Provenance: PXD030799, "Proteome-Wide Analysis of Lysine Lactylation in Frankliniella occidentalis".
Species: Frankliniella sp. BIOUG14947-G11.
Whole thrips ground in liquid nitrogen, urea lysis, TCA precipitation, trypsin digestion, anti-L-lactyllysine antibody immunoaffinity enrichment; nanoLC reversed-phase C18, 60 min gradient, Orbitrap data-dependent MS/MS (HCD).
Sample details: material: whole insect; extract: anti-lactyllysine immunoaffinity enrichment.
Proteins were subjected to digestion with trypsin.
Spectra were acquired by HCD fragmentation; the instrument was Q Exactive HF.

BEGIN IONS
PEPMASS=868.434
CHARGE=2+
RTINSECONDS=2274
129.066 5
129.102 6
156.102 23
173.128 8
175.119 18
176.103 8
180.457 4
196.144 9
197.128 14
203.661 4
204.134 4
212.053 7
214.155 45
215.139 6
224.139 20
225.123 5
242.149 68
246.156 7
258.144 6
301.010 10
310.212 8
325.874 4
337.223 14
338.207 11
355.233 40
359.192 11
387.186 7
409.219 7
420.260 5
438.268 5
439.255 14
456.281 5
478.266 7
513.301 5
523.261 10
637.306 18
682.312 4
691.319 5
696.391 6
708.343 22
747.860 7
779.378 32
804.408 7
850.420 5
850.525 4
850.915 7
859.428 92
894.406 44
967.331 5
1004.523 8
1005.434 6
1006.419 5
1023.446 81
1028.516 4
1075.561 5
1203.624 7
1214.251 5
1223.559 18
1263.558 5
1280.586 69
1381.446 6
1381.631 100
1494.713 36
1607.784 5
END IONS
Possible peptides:
1. QLITGK(+72.02)EDAANNYAR | very likely
Monoisotopic mass: 1734.8537 Da; Observed mass: 1734.853 Da; Peptide ends: one end was not made by the enzyme; Order taken from the database: none
Peak labels:
- 175.12: y1
- 246.16: y2
- 409.22: y3
- 523.26: y4
- 637.31: y5
- 708.34: y6
- 779.38: y7
- 894.41: y8
- 1023.45: y9
- 1223.56: y10
- 1280.59: y11
- 1381.63: y12
- 691.32: y12^2
- 1494.71: y13
- 747.86: y13^2
- 1607.78: y14
- 804.41: y14^2
- 242.15: b2
- 355.23: b3
- 456.28: b4
- 513.30: b5
- 1028.52: b9
- 1005.43: y9-18
- 1006.42: y9-17
- 1263.56: y11-17
- 682.31: y12-18^2
- 224.14: b2-18
- 225.12: b2-17
- 337.22: b3-18
- 338.21: b3-17
- 438.27: b4-18
- 439.26: b4-17
- 696.39: b6-17
- 214.16: a2
- 859.43: parent-18^2
- 197.13: int. IT-18
- 215.14: int. IT
- 258.14: int. GK(+72.02)
- 359.19: int. TGK(+72.02)
- 387.19: int. GK(+72.02)E